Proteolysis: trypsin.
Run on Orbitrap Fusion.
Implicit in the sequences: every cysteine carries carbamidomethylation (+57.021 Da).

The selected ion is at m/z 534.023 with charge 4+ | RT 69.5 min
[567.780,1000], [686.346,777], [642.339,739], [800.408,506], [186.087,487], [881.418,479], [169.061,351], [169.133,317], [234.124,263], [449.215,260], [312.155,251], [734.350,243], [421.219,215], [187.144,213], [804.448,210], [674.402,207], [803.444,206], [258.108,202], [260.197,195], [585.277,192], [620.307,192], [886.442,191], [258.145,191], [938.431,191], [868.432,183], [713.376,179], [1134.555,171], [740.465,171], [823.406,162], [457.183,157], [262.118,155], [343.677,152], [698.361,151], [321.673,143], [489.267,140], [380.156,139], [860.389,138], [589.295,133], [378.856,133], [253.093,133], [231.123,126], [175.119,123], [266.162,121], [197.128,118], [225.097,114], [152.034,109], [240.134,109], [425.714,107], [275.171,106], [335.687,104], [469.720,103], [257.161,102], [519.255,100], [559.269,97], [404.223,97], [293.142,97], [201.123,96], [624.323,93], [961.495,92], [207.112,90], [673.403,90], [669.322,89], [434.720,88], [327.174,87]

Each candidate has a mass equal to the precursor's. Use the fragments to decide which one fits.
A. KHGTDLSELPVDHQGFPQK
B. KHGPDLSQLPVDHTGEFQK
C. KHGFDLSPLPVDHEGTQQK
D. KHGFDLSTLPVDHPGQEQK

Candidate D, KHGFDLSTLPVDHPGQEQK. Tally of matched b and y ions: 7 for A, 3 for B, 6 for C and 18 for D.

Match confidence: 99%
Fragment annotation: y10++ (567.780); y6 (686.346); PVDH internal (449.215); PVD internal (312.155); b5 (585.277); b17+++ (620.307); b8 (886.442); y2-NH3 (258.145); y8 (938.431); b8-H2O (868.432); y10 (1134.555); y7 (823.406); HGFD internal (457.183); y6++ (343.677); b6 (698.361); y5 (589.295); y10+++ (378.856); b2 (266.162); y2 (275.171); y8++ (469.720); y2-H2O (257.161); y9++ (519.255); y10-NH3++ (559.269); b5++ (293.142); y11++ (624.323); y6-NH3 (669.322); b8-H2O++ (434.720)